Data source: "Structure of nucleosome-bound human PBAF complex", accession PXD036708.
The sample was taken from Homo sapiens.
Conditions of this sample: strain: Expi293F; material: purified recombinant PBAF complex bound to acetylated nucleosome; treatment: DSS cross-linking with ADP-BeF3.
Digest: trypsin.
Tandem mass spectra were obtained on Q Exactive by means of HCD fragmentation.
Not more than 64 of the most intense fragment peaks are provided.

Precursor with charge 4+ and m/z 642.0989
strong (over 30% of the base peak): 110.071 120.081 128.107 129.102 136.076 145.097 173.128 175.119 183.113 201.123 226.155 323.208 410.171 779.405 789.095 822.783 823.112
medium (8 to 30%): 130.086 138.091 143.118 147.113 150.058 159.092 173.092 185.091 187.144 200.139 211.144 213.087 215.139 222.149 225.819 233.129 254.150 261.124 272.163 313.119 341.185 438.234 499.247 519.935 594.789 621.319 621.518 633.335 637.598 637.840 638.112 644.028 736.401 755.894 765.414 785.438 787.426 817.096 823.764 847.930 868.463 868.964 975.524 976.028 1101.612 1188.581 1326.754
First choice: VTASSGITIPKPPKPPDKPLMPYM
How sure: 90%
Calculated monoisotopic mass: 2564.3746 Da; Cleavages seen: 11 of 23; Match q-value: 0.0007; Protein: SWI/SNF-related matrix-associated actin-dependent regulator of chromatin subfamily E member 1 (SMARCE1, Q969G3); Organism: Homo sapiens; Cleavage: one end was not made by the enzyme
Peaks accounted for: 136.076 -> imm. Y; 145.097 -> internal TA-CO; 150.058 -> y1; 173.092 -> internal TA; 173.128 -> a2; 183.113 -> b2-H2O; 185.091 -> internal PD-CO; 187.144 -> internal IT-CO; 201.123 -> b2; 211.144 -> internal IP; 213.087 -> internal PD; 215.139 -> internal IT; 226.155 -> internal PK; 233.129 -> internal PY-CO; 254.150 -> b3-H2O; 261.124 -> internal PY; 272.163 -> b3; 313.119 -> y2; 323.208 -> internal PKP; 341.185 -> b4-H2O; 410.171 -> y3; 438.234 -> internal KPPD; 594.789 -> y10^2; 637.598 -> parent-H2O^4; 637.840 -> parent-NH3^4; 736.401 -> y20^3; 755.894 -> y13^2; 765.414 -> y21^3; 789.095 -> y22^3; 822.783 -> y23^3; 823.112 -> y23^3+i; 868.463 -> y15^2; 868.964 -> y15^2+i; 975.524 -> y17^2; 976.028 -> y17^2+i; 1188.581 -> y10